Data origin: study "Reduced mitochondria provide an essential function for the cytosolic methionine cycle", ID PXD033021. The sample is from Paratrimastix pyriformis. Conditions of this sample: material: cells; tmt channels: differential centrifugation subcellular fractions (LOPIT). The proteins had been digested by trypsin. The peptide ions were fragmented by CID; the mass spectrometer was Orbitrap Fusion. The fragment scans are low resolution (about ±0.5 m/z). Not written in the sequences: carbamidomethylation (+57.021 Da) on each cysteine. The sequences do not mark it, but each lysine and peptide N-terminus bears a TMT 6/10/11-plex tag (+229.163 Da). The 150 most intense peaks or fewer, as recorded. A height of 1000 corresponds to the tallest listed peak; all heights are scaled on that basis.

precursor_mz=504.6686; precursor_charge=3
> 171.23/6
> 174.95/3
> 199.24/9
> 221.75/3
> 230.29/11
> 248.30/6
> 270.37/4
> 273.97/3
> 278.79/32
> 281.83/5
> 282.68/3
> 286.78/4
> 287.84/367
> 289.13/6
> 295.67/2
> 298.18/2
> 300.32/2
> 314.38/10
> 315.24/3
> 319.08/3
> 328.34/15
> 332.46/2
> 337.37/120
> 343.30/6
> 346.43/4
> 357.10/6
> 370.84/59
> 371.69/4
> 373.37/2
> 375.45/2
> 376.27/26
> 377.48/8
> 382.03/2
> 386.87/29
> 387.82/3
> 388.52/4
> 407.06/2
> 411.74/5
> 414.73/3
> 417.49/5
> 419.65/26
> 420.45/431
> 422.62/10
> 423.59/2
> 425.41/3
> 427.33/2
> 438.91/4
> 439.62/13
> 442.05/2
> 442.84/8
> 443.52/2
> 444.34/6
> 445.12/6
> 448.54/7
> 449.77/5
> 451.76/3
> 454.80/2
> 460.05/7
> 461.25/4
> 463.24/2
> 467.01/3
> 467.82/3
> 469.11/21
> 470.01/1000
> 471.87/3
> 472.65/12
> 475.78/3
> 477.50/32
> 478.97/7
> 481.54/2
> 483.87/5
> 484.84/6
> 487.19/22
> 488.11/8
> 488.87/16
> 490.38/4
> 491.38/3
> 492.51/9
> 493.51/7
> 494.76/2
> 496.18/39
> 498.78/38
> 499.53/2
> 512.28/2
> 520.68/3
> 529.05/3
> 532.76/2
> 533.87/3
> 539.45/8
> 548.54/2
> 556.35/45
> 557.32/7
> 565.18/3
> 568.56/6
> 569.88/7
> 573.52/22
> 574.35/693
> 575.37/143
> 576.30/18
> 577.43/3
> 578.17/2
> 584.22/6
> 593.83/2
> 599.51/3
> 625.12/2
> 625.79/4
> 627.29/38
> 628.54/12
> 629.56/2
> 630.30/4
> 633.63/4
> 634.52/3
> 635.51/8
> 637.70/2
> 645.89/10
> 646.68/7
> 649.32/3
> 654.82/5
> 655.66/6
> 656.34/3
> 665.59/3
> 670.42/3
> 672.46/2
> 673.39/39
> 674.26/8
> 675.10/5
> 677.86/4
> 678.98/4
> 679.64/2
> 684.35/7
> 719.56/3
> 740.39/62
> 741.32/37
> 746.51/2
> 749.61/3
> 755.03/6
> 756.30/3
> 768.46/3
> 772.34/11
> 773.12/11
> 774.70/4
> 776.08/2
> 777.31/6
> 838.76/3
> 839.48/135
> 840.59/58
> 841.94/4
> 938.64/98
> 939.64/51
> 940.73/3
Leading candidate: LVNAIVVPTK
Confidence: 99%
Other candidates: none
Modified residues: only the fixed ones | Theoretical neutral mass: 1510.9852 Da | Error: -0.8 ppm | Share of listed intensity explained: 81% | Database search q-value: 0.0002 | Observed mass: 1510.984 Da | Order not shown by the fragments: L1-A4, P8-T9
Matched peaks: b7++ (470.01), y3+ (574.35), b6++ (420.45), y3++ (287.84), y3+ M+1 (575.37), b6+ (839.48), y4++ (337.37), b7+ (938.64), b5+ (740.39), b5++ (370.84), b6+ M+1 (840.59), b7+ M+1 (939.64), y4+ (673.39), b4+ (627.29), prec-H2O+++ (498.78), b5+ M+1 (741.32), y5++ (386.87), y1+ (376.27), y4+ M+1 (674.26)